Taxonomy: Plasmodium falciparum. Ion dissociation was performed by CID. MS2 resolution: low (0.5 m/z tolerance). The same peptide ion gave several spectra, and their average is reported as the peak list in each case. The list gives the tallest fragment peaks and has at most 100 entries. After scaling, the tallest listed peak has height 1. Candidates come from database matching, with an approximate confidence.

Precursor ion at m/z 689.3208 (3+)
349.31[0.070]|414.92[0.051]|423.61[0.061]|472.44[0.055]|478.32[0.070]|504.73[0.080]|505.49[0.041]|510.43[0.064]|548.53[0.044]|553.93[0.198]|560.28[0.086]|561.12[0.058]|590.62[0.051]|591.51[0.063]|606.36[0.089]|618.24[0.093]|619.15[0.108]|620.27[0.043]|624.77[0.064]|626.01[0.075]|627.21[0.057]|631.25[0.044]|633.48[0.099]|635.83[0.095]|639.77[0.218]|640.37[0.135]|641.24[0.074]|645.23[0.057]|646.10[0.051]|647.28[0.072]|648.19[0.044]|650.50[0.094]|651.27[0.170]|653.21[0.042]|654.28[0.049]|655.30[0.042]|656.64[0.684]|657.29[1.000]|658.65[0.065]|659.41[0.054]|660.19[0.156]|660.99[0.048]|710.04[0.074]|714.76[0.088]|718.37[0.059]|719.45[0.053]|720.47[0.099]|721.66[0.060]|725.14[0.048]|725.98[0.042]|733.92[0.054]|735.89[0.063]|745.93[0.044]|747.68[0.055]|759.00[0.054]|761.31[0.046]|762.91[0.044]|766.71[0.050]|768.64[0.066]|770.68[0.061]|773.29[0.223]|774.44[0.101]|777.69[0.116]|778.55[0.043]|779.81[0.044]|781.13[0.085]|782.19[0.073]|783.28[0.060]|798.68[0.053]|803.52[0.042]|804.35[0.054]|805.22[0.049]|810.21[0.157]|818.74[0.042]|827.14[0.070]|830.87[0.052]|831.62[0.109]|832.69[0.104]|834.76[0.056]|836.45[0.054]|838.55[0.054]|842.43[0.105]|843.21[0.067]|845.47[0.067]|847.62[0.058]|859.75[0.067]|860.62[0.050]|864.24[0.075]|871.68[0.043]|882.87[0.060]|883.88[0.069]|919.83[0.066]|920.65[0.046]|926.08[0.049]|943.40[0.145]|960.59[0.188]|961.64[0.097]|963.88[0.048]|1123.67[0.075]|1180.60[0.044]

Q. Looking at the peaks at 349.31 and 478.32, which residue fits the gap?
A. The separation is 129.01, consistent with glutamate (E) at residue mass 129.04.

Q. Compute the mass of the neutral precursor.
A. 2064.941 Da, where the mass equals 3 times (m/z − 1.00728).

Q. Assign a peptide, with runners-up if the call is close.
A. IKFEEALEYGIS[Phospho]QESSR [high]

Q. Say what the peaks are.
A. 349.31 (y3) | 478.32 (y4) | 606.36 (y5) | 773.29 (y6) | 943.40 (y8) | 618.24 (y10^2) | 718.37 (b6) | 831.62 (b7) | 960.59 (b8) | 1123.67 (b9) | 1180.60 (b10) | 845.47 (y8-98) | 745.93 (b13-98^2) | 656.64 (precursor-98^3) | 774.44 (y6 M+1) | 961.64 (b8 M+1)

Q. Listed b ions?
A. b6, b7, b8, b9 and b10.